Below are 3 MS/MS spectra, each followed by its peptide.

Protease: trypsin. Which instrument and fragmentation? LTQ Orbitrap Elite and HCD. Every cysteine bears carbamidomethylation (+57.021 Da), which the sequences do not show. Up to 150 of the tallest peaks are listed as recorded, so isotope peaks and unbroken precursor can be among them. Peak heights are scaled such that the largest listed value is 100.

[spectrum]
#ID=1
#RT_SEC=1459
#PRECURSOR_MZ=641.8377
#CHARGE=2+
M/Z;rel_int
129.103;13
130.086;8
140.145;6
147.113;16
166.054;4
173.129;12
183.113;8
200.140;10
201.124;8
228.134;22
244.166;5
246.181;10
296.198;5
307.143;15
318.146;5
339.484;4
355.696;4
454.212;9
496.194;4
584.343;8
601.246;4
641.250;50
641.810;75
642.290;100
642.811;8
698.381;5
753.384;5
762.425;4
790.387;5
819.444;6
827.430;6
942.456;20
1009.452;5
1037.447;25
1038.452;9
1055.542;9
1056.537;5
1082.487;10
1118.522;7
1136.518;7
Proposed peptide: LNIDQ[+0.9840]NPATAPK (0.95)
Modified residues: deamidation on Q5
Matched intensity: 23%
Labelled peaks:
  129.10 y1-H2O
  130.09 y1-NH3
  147.11 y1
  200.14 a2
  228.13 b2
  244.17 y2
  584.34 y6
  698.38 y7
  827.43 y8
  942.46 y9
  1055.54 y10
  1056.54 y10 M+1

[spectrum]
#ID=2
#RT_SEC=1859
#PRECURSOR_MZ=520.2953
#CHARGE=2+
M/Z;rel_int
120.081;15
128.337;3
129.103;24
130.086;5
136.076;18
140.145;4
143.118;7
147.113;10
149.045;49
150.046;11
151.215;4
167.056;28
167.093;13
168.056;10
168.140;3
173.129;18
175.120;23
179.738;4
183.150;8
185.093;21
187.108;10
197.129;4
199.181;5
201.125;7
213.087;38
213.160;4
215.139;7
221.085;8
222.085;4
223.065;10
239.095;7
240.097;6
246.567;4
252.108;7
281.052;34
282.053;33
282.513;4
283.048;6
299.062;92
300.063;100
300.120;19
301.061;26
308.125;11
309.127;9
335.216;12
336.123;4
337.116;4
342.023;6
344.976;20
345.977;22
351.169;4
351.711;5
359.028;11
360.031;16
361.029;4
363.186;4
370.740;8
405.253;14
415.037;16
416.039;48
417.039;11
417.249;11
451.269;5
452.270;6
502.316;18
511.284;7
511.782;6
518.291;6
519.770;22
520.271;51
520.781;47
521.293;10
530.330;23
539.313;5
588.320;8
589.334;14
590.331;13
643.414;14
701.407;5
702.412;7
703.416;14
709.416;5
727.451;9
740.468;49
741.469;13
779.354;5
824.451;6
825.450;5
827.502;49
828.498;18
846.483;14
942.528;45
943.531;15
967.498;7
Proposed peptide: PDSPIILER (0.99)
Modified residues: none
Matched intensity: 25%
Labelled peaks:
  175.12 y1
  185.09 a2
  213.09 b2
  300.12 b3
  370.74 y6^2+
  405.25 y7-H2O^2+
  417.25 y3
  511.28 precursor-H2O^2+
  511.78 precursor-H2O^2+ M+1
  530.33 y4
  643.41 y5
  740.47 y6
  741.47 y6 M+1
  827.50 y7
  828.50 y7 M+1
  942.53 y8
  943.53 y8 M+1

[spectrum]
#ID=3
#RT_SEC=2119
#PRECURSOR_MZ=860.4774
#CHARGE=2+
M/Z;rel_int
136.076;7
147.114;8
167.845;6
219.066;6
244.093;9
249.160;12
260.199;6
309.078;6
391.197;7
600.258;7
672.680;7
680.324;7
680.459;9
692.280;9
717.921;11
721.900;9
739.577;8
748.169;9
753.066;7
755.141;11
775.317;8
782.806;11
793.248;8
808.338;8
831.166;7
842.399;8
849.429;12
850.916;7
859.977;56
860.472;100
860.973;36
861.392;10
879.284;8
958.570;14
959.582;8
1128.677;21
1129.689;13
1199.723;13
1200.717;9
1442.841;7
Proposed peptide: LYNEAGISNDRILIK selected as M+1 (0.99)
Modified residues: none
Matched intensity: 59%
Labelled peaks:
  136.08 Y immonium
  147.11 y1
  249.16 a2
  260.20 y2
  391.20 b3
  721.90 y13^2+
  859.98 precursor^2+
  860.47 precursor^2+ M+1
  860.97 precursor^2+ M+2
  958.57 y8
  1128.68 y10
  1129.69 y10 M+1
  1199.72 y11
  1200.72 y11 M+1